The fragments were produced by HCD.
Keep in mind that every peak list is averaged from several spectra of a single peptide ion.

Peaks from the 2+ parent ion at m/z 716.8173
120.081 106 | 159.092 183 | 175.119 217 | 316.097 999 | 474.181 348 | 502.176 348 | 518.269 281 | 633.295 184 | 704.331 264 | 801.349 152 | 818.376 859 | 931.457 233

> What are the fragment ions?
y1 +R 175.119, y4 +QQS 518.269, y5 +D 633.295, y6 +A 704.331, y7 +N 818.376, y8 +L 931.457, b3 +Q[Gln->pyro-Glu]GM[Oxidation] 316.097, b4 +W 502.176, y7-NH3 801.349, a4 474.181, immonium W 159.092

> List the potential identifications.
* Q[Gln->pyro-Glu]GM[Oxidation]WLNADQQSR	0.98

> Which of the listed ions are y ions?
y1, y4, y5, y6, y7 and y8.

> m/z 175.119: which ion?
The peak at m/z 175.119 is the ion y1, which here means the last residue (R), charge 1+.

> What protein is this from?
Aerobic glycerol-3-phosphate dehydrogenase (glpD, P13035), residues 473 to 484.